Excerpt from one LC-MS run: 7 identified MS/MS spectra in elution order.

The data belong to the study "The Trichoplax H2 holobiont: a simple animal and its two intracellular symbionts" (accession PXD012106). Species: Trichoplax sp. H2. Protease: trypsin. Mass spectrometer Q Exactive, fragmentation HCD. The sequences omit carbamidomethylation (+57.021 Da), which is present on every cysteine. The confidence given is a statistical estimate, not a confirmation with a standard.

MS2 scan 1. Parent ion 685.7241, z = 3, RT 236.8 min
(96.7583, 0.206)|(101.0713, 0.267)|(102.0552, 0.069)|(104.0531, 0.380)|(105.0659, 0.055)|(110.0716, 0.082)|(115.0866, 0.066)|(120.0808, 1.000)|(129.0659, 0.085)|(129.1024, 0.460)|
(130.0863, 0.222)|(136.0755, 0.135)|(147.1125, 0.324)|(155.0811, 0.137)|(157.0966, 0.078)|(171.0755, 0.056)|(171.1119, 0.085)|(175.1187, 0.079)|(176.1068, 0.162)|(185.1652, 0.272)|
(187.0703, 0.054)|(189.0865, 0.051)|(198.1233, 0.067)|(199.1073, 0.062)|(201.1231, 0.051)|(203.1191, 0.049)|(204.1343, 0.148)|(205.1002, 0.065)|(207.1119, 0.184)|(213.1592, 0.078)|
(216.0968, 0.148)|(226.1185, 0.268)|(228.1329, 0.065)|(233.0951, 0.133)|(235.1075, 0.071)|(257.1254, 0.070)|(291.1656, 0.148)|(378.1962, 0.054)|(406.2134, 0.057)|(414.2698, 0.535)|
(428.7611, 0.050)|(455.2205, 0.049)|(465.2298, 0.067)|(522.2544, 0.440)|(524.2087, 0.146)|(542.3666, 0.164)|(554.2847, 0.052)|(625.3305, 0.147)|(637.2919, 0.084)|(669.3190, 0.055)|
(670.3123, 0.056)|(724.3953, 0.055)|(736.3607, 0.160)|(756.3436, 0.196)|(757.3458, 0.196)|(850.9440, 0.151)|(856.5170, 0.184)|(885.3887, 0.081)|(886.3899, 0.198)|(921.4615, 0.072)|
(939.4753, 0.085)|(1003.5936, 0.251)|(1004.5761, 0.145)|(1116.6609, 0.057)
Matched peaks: imm. Q at 101.0713, imm. F at 120.0808, y1-H2O at 129.1024, y1-NH3 at 130.0863, y1 at 147.1125, a2 at 171.1119, b2 at 199.1073, y4 at 414.2698, y8++ at 428.7611, b4 at 455.2205, y5 at 542.3666, b5 at 554.2847, b6 at 625.3305, b7 at 724.3953, y8 at 856.5170, b9-H2O at 921.4615, b9 at 939.4753, y9 at 1003.5936, y10 at 1116.6609
Best candidate: TPQQVAVSQIFSNIKPGIK (confidence 0.99)
Precursor mass error: -0.9 ppm
Explained intensity: 42%
Likely also present: IVDGHDVISTMESFGSSSGK (3+), giving y2 at 204.1343, b2 at 213.1592, y3 at 291.1656, y4 at 378.1962, y5 at 465.2298, b6 at 637.2919, y7 at 669.3190, b7 at 736.3607, y8 at 756.3436, y9 at 885.3887

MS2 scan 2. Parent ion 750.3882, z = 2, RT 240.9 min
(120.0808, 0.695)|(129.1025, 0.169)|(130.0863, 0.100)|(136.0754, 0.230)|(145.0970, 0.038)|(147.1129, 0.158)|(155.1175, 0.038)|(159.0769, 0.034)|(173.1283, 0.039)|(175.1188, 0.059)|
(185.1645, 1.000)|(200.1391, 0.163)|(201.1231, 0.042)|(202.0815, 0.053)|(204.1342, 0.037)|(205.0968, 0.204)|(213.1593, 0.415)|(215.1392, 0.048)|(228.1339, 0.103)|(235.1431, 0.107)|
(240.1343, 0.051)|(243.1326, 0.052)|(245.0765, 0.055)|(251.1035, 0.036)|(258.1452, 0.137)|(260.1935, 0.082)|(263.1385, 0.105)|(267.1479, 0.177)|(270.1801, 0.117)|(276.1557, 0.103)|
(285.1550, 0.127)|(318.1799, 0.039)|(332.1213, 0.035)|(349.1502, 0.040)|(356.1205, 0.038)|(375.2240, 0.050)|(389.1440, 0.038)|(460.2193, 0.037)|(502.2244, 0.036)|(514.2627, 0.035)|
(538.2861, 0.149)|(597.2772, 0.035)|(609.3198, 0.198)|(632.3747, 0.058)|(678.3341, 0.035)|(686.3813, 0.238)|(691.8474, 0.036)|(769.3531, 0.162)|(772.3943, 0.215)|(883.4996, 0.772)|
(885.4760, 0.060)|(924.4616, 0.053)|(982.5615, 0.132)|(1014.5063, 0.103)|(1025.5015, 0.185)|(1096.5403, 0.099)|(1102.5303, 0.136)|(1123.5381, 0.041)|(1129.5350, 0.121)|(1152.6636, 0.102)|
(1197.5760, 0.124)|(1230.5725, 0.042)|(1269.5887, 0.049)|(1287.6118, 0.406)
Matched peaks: y1-H2O at 129.1025, y1-NH3 at 130.0863, imm. Y at 136.0754, y1 at 147.1129, internal-GT at 159.0769, a2 at 185.1645, b2 at 213.1593, internal-EL-CO at 215.1392, internal-YV-CO at 235.1431, internal-EL at 243.1326, internal-DE at 245.0765, y2-H2O at 258.1452, internal-YV at 263.1385, b3 at 270.1801, y2 at 276.1557, y3 at 375.2240, y4 at 538.2861, b6-H2O at 597.2772, y5 at 609.3198, y12-H2O++ at 691.8474, y6 at 772.3943, y7 at 885.4760, y8 at 1014.5063, y9 at 1129.5350, y10 at 1230.5725, y11-H2O at 1269.5887, y11 at 1287.6118
Best candidate: VLGTDELYAYVEK (confidence 0.99)
Precursor mass error: +4.2 ppm
Explained intensity: 50%

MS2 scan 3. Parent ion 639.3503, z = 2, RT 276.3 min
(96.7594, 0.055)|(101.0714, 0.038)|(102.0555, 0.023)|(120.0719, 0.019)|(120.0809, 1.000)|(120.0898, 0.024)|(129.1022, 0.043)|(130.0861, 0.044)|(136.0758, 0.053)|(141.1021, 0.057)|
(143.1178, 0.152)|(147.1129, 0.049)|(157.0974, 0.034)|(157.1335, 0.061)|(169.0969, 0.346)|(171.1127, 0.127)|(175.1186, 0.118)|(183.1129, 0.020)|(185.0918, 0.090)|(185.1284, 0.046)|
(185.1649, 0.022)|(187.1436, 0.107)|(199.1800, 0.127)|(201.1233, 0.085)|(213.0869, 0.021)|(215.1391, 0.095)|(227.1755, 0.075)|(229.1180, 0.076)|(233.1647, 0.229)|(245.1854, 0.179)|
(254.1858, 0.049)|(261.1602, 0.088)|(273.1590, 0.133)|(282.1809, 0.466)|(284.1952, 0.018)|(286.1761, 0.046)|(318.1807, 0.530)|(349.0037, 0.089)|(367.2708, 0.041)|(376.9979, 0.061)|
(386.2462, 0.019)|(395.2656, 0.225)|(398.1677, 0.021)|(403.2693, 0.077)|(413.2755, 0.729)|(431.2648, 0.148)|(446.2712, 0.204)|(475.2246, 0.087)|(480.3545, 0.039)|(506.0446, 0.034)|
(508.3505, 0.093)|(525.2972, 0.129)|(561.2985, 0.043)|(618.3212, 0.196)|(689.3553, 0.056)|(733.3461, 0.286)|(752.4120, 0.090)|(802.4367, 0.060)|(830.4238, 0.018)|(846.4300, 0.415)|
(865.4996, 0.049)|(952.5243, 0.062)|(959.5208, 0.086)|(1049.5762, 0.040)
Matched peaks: imm. E at 102.0555, y1-H2O at 129.1022, y1-NH3 at 130.0861, imm. Y at 136.0758, y1 at 147.1129, a2 at 201.1233, b2 at 229.1180, y5-H2O++ at 286.1761, y9++ at 525.2972, b6 at 689.3553, y6 at 752.4120, y7 at 865.4996, y8 at 952.5243, y9 at 1049.5762
Best candidate: LDPSIYESLLK (confidence 0.90)
Precursor mass error: -4.2 ppm
Explained intensity: 10%

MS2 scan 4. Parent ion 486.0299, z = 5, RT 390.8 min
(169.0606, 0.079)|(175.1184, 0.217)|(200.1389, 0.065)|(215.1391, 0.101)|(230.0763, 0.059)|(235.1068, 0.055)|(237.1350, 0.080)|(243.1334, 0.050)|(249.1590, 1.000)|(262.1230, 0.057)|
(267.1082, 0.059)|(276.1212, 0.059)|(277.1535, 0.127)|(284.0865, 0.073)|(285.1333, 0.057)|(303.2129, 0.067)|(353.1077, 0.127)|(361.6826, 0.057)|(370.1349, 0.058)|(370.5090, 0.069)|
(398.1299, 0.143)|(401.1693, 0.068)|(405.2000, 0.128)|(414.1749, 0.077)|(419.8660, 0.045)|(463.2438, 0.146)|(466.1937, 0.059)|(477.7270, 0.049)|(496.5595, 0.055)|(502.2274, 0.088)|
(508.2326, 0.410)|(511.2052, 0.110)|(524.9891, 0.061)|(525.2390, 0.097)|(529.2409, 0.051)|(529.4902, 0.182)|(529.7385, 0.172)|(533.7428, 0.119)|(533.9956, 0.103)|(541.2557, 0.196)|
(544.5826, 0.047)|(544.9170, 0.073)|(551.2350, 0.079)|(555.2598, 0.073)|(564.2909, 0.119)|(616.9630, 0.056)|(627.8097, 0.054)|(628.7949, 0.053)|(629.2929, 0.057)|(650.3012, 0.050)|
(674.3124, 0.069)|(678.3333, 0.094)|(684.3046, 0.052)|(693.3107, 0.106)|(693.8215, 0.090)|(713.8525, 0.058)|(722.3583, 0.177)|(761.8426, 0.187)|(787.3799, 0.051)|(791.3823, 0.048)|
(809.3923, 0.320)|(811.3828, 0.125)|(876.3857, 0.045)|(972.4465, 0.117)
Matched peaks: y1 at 175.1184, internal-IE-CO at 215.1391, internal-DN at 230.0763, internal-VH at 237.1350, internal-IE at 243.1334, a2 at 249.1590, internal-HE at 267.1082, b2 at 277.1535, internal-FH at 285.1333, y2 at 303.2129, y6++ at 361.6826, y9+++ at 370.5090, y7++ at 405.2000, internal-HEF at 414.1749, y3 at 463.2438, y8-H2O++ at 477.7270, y12+++ at 508.2326, y13+++ at 541.2557, internal-HEFH at 551.2350, y9++ at 555.2598, y4 at 564.2909, y15+++ at 616.9630, y10++ at 628.7949, y10++ isotope at 629.2929, b11-H2O++ at 650.3012, y17+++ at 674.3124, y11-H2O++ at 684.3046, y11++ at 693.3107, y6 at 722.3583, y12++ at 761.8426, y7-H2O at 791.3823, y7 at 809.3923, y13++ at 811.3828, y8 at 972.4465
Best candidate: YIEGDNLVHEFHYSGTTCKR (confidence 0.99)
Precursor mass error: +0.4 ppm
Explained intensity: 66%

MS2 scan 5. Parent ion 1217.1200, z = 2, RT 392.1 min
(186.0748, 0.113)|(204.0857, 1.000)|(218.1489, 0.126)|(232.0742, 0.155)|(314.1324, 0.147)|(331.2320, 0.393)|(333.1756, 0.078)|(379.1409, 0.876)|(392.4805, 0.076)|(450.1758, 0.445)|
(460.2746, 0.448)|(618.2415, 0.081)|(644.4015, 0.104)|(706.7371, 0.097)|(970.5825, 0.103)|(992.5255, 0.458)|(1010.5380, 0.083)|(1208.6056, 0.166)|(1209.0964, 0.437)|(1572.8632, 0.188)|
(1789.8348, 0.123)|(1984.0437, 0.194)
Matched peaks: y2 at 218.1489, b2 at 232.0742, internal-PTD at 314.1324, y3 at 331.2320, b3 at 379.1409, b4 at 450.1758, y4 at 460.2746, y6 at 644.4015, y9 at 970.5825, y18++ at 992.5255, prec-NH3++ at 1208.6056, b16 at 1789.8348, y18 at 1984.0437
Best candidate: CAFAPTDVTKEQDVLNAIELAK (confidence 0.90)
Precursor mass error: -0.1 ppm
Explained intensity: 63%

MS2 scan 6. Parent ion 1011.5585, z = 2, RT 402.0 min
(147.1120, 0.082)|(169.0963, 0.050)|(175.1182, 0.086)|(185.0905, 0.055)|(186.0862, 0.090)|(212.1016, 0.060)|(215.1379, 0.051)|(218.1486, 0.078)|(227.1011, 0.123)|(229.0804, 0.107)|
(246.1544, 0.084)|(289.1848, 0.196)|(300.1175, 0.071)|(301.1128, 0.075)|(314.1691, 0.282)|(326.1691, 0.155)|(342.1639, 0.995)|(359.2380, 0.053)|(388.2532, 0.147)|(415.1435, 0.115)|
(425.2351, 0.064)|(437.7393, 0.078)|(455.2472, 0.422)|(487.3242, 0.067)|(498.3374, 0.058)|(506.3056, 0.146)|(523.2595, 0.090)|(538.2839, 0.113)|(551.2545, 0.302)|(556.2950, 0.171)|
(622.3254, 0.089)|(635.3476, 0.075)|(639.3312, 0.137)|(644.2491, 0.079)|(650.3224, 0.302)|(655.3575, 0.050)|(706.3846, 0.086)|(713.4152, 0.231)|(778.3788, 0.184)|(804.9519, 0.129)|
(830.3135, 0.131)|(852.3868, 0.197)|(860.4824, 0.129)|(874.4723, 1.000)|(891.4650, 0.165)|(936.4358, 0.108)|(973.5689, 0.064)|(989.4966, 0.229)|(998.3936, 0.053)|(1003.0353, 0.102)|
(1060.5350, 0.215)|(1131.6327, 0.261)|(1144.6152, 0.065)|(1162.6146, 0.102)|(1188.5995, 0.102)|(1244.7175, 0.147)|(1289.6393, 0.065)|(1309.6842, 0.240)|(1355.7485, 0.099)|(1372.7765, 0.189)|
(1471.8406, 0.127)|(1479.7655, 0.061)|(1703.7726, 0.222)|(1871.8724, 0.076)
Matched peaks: y1 at 147.1120, b2 at 186.0862, y2 at 218.1486, y3 at 289.1848, b3 at 301.1128, internal-PEV at 326.1691, y4 at 388.2532, internal-PEVV at 425.2351, y5 at 487.3242, a5 at 523.2595, b5 at 551.2545, a6 at 622.3254, b6 at 650.3224, y7 at 713.4152, b7 at 778.3788, y15++ at 804.9519, y8 at 860.4824, b8 at 891.4650, y9 at 973.5689, prec-NH3++ at 1003.0353, y11 at 1131.6327, b11 at 1162.6146, y12 at 1244.7175, b12 at 1309.6842, y13-NH3 at 1355.7485, y13 at 1372.7765, y14 at 1471.8406
Best candidate: NADLHVQLGTLFPEVVAAK (confidence 0.99)
Precursor mass error: +3.9 ppm
Explained intensity: 39%

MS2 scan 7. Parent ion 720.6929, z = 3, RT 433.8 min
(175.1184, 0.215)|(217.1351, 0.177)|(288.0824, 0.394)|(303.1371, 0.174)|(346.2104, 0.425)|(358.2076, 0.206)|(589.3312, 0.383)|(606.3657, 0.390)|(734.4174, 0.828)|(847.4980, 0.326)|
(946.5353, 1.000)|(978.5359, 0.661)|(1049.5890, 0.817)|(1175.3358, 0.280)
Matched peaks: b3 at 288.0824, y3 at 346.2104, y5-NH3 at 589.3312, y5 at 606.3657, y6 at 734.4174, y7 at 847.4980, y8 at 978.5359, y9 at 1049.5890
Best candidate: DGDFFLSESIAMIQFLAQK (confidence 0.90)
Precursor mass error: -1.9 ppm
Explained intensity: 67%